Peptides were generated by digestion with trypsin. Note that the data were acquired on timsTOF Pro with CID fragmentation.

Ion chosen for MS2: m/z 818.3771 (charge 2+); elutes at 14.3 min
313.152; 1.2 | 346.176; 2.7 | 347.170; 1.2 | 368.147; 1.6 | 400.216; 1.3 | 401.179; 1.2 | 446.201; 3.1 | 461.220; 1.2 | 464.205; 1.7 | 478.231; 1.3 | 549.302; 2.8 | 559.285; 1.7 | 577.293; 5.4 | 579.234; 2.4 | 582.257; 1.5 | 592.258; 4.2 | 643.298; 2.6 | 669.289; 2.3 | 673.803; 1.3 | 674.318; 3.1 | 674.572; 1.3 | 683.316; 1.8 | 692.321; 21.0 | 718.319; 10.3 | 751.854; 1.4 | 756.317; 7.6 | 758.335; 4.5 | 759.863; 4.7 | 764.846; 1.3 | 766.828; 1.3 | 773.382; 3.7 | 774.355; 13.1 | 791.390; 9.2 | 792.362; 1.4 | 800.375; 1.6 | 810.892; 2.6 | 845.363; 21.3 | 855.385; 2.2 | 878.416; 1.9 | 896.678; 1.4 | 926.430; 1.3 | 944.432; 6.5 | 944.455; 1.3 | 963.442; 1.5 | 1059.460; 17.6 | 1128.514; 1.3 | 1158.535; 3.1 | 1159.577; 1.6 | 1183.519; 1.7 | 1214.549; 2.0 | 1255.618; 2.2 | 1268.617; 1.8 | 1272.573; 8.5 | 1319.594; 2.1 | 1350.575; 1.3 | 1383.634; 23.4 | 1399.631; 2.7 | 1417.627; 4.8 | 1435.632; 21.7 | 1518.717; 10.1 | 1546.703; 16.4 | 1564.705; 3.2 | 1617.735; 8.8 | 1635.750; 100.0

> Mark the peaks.
y3 +DYA = 368.147; y5 +KF = 643.298; y6 +D = 758.335; y7 +S = 845.363; y8 +V = 944.432; y9 +D = 1059.460; y10 +V = 1158.535; y12 +GG = 1272.573; y13 +Y = 1435.632; y13 2+ = 718.319; b5 = 478.231; b6 +V = 577.293; b7 +D = 692.321; b8 +V = 791.390; b9 +S = 878.416; b12 +DKF = 1268.617; b13 +D = 1383.634; b14 +Y = 1546.703; y8-H2O = 926.430; y8-NH3 2+ = 464.205; y13-H2O = 1417.627; b3-H2O = 346.176; b6-H2O = 559.285; b7-H2O = 674.318; b8-H2O = 773.382; b13-H2O 2+ = 683.316; b14-H2O 2+ = 764.846; a6 = 549.302; precursor = 1635.750

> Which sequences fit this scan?
LSYGGVDVSDKFDYA
Assignment confidence: 99%
Other candidates: n/a

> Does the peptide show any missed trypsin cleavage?
1 missed: after K11.